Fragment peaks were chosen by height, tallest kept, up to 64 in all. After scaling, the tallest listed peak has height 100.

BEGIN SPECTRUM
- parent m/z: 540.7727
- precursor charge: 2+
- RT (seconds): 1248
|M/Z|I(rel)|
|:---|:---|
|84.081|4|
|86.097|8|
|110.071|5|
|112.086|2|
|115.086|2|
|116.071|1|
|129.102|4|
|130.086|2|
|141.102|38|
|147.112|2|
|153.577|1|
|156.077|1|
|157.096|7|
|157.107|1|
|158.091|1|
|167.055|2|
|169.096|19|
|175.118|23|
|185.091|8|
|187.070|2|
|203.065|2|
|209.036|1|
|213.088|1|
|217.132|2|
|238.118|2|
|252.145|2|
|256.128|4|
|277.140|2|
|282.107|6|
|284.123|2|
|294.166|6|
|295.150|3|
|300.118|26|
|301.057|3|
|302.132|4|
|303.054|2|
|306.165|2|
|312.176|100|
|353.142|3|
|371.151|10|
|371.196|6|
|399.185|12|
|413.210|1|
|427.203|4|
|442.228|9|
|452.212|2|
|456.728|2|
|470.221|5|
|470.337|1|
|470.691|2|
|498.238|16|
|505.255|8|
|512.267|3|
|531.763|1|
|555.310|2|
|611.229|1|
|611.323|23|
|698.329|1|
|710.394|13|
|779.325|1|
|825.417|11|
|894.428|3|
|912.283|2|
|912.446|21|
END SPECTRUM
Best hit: APSDVIADHR
Chance of being right: 0.99
Mods: none
Molecular formula: C45H73N15O16
Precursor mass error: -4.7 ppm
Share of listed intensity explained: 89%
Backbone bonds with an ion: 9 of 9
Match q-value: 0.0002
Residues the ladder does not order: none
Labelled peaks:
- 312.176: y2
- 141.102: a2
- 300.118: internal PSD
- 175.118: y1
- 611.323: y5
- 912.446: y8
- 169.096: b2
- 498.238: y4
- 710.394: y6
- 399.185: internal PSDV
- 825.417: y7
- 371.151: b4
- 442.228: a5
- 86.097: imm(L/I)
- 185.091: internal PS
- 505.255: y9^2
- 157.096: internal PS-CO
- 294.166: y2-H2O
- 282.107: internal PSD-H2O
- 470.221: b5
- 110.071: imm(H)
- 256.128: b3
- 427.203: y3
- 302.132: internal SDV
- 353.142: b4-H2O
- 512.267: internal PSDVI
- 295.150: y2-NH3
- 238.118: b3-H2O
- 112.086: imm(R-NH3)
- 456.728: y8^2
- 203.065: internal SD
- 306.165: y5^2
- 284.123: internal SDV-H2O
- 452.212: b5-H2O
- 187.070: internal AD
- 413.210: y7^2
- 157.107: y1-H2O
- 531.763: precursor-H2O^2
- 158.091: y1-NH3

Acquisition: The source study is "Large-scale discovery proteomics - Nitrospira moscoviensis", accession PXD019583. Species of origin: Nitrospira moscoviensis. Sample conditions: run type: fraction series; strain: M-1; genome: NZ_CP011801.1; material: cells; medium: NOB mineral salts medium with nitrite; setting: membrane bioreactor, steady state; extract: soluble protein fraction, high pH reversed-phase fractionated; fraction: high pH fraction 2. Proteolysis: trypsin. Acquisition instrument: Q Exactive.